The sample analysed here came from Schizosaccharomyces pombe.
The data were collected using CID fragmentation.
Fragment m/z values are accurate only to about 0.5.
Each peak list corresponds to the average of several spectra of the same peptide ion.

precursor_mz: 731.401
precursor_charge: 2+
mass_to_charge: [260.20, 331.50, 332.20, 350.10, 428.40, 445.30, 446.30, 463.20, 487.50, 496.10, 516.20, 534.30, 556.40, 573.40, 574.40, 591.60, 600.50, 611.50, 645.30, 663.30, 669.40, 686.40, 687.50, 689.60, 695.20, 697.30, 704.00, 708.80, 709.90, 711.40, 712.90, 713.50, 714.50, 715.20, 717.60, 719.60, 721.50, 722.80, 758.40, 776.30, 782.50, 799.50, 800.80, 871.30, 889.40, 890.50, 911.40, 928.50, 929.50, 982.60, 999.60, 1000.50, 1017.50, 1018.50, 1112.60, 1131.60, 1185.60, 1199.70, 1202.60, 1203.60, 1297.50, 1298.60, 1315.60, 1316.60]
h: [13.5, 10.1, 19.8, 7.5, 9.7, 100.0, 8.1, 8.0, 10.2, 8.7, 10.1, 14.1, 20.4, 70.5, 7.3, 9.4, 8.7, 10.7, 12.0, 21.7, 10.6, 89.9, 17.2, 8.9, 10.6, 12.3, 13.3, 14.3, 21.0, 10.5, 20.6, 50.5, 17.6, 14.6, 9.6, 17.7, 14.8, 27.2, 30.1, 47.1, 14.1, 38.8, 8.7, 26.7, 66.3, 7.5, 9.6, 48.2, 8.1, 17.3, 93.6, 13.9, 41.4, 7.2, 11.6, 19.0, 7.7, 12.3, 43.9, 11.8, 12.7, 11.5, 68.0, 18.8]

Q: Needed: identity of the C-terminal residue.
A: That is lysine (K).

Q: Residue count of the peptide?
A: It contains 13 residues.

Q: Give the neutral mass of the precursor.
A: (m/z − 1.00728) × 2 = 1460.787 Da.

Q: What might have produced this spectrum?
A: DFSIAEIIQNALK
Estimated confidence: 99%

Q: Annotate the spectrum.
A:
ion	m/z
y2	260.20
b3-H2O	332.20
b3	350.10
y4	445.30
y4 isotope	446.30
b4	463.20
b5-H2O	516.20
b5	534.30
y5	573.40
y5 isotope	574.40
y11++	600.50
b6-H2O	645.30
b6	663.30
y6-NH3	669.40
y6	686.40
y6 isotope	687.50
b7-H2O	758.40
b7	776.30
y7-NH3	782.50
y7	799.50
b8	889.40
b8 isotope	890.50
y8	928.50
y8 isotope	929.50
y9-NH3	982.60
y9	999.60
b9	1017.50
b9 isotope	1018.50
y10	1112.60
b10	1131.60
b11-NH3	1185.60
y11	1199.70
b11	1202.60
b11 isotope	1203.60
b12	1315.60
b12 isotope	1316.60